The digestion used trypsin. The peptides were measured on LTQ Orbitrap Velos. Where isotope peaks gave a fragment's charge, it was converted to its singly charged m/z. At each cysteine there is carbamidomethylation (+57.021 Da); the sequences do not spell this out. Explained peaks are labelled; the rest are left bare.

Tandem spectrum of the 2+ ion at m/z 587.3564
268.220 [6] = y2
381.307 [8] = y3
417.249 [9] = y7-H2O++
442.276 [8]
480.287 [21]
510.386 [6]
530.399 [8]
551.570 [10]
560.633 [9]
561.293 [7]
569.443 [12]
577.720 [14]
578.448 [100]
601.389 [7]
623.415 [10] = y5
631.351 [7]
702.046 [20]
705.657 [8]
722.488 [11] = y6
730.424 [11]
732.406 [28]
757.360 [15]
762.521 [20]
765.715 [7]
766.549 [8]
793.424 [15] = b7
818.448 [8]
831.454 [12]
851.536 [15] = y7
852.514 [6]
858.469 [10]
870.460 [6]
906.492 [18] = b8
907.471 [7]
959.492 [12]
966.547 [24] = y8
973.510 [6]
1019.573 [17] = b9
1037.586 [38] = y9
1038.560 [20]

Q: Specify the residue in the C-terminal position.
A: It is lysine (K).

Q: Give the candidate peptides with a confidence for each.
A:
1) K[Label:13C(6)15N(2)]ADEVLEILK[Label:13C(6)15N(2)] | 99%

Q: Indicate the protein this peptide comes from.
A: U5 small nuclear ribonucleoprotein 200 kDa helicase (SNRNP200, O75643), residues 285 to 294.

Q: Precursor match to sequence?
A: Error -0.4 ppm vs. calculated m/z 587.3566.

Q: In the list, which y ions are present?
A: y2, y3, y5, y6, y7, y8 and y9.